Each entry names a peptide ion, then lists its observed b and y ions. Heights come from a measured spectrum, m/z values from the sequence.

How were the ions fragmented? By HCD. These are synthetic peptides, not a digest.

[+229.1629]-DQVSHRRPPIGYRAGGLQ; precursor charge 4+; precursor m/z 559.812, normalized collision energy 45
147.076	93	y1
260.160	10	y2
345.197	97	b1
398.711	3	b5^2
467.759	5	y9^2
472.607	2	b10^3
473.256	100	b2
476.762	22	b6^2
491.614	8	b11^3
526.631	3	y14^3
545.969	12	b12^3
554.812	8	b7^2
564.812	7	y11^2
572.324	32	b3
588.664	5	y16^3
598.002	3	b13^3
601.342	8	y6
631.350	25	y17^3
642.862	8	y12^2
651.865	5	b9^2
659.356	32	b4
659.696	10	b16^3
708.407	5	b10^2
764.405	8	y7
796.415	17	b5
818.449	10	b12^2
821.426	30	y8
934.510	12	y9
946.522	5	y17^2
1031.563	8	y10
1128.616	18	y11

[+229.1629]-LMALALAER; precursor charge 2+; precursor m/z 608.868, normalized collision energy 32
175.119	100	y1
304.162	5	y2
343.254	58	b1
375.199	6	y3
474.295	29	b2
488.283	8	y4
545.332	31	b3
559.320	14	y5
658.416	40	b4
672.404	17	y6
729.453	92	b5
743.441	32	y7
842.537	55	b6
874.482	85	y8
913.574	42	b7
1042.617	47	b8

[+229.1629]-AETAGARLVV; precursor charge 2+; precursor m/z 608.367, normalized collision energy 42
118.086	6	y1
217.155	14	y2
301.207	44	b1
430.250	53	b2
443.751	100	b7^2
500.293	15	b8^2
531.298	43	b3
549.827	13	b9^2
602.335	56	b4
614.398	12	y6
659.356	92	b5
685.436	16	y7
730.393	44	b6
786.483	39	y8
915.526	25	y9

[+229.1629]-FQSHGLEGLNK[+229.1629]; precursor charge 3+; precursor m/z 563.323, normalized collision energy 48
365.198	60	b4^2
376.276	38	y1
377.239	61	b1
393.708	61	b5^2
450.250	2	b6^2
490.319	42	y2
505.297	99	b2
514.772	1	b7^2
543.282	2	b8^2
592.329	100	b3
603.403	7	y3
660.424	19	y4
729.388	5	b4
786.410	6	b5
789.467	8	y5
902.551	1	y6
959.572	2	y7

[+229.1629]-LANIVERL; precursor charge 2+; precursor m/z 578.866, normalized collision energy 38
132.102	7	y1
288.203	45	y2
343.254	45	b1
414.291	25	b2
417.246	6	y3
513.319	33	b7^2
516.314	11	y4
528.334	95	b3
629.398	6	y5
641.418	100	b4
740.487	47	b5
743.441	14	y6
814.478	44	y7
869.529	33	b6

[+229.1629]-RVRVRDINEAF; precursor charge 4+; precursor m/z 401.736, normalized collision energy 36
166.086	100	y1
193.639	3	b1^2
237.123	4	y2
299.542	14	b5^3
321.224	3	b3^2
337.884	44	b6^3
370.758	3	b4^2
375.579	10	b7^3
386.271	4	b1
413.593	95	b8^3
448.809	12	b5^2
456.607	46	b9^3
480.286	10	b10^3
506.322	5	b6^2
562.864	6	b7^2
619.886	26	b8^2
684.407	10	b9^2

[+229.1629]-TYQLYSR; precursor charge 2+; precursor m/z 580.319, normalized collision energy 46
175.119	65	y1
262.151	14	y2
331.218	42	b1
425.214	10	y3
494.281	57	b2
538.298	11	y4
622.340	100	b3
666.357	6	y5
735.424	21	b4
829.420	10	y6
898.487	3	b5

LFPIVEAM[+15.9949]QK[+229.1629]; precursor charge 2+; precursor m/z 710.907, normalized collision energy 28
261.160	4	b2
358.213	3	b3
376.276	4	y1
471.297	2	b4
475.763	5	y6^2
504.334	4	y2
570.365	3	b5
580.831	100	y8^2
651.370	5	y3
654.365	6	y9^2
699.408	2	b6
722.407	9	y4
851.449	13	y5
950.518	7	y6
1063.602	1	y7
1160.655	4	y8

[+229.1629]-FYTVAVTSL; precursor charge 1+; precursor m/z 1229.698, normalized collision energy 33
377.239	28	b1
540.302	32	b2
641.350	61	b3
740.418	59	b4
811.455	100	b5
910.524	44	b6
1011.571	14	b7
1098.603	3	b8